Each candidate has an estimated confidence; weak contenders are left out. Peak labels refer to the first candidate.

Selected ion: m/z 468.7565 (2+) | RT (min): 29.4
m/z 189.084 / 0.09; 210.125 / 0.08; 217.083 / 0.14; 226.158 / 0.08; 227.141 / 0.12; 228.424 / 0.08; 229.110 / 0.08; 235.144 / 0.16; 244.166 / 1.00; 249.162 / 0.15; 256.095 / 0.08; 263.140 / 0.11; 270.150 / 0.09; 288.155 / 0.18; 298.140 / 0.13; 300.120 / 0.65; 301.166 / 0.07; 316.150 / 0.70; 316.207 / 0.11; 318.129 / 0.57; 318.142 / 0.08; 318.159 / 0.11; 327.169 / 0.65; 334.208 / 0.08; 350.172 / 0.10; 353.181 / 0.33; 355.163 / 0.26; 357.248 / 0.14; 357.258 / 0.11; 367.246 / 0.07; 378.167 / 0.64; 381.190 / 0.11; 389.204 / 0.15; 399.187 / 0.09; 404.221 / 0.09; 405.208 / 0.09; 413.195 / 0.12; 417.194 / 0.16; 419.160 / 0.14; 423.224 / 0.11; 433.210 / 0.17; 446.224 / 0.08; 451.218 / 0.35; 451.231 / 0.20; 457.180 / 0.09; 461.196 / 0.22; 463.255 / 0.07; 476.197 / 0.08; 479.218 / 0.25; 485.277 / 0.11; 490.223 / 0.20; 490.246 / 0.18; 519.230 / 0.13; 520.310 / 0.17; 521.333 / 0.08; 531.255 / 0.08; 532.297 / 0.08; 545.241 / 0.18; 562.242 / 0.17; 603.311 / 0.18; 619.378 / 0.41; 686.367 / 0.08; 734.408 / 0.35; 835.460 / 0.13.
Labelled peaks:
244.166  y2+ +PK
357.248  y3+ +I
520.310  y4+ +Y
619.378  y5+ +V
734.408  y6+ +D
835.460  y7+ +T
318.129  b3+ +TTD
417.194  b4+ +V
227.141  y2-NH3+
300.120  b3-H2O+
399.187  b4-H2O+
562.242  b5-H2O+
389.204  a4+
298.140  internal TDV-H2O
316.150  internal TDV
378.167  internal DVY
Peptide: TTDVYIPK 0.99
Mods: none; Molecular formula: C43H69N9O14; Calculated mass: 935.4964 Da; Mass error: +2.2 ppm; Intensity explained: 45%; Bonds covered: 6 of 7; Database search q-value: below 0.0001; From protein: Thyroxine-binding globulin (LOC116062600, A0A8D0AEU3); Measured neutral mass: 935.498 Da; Order not shown by the fragments: P7-K8

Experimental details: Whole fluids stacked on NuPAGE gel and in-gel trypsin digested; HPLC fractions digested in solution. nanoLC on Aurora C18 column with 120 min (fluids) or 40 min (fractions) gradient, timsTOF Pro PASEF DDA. The proteins underwent trypsin digestion. Mass spectrometer: timsTOF Pro.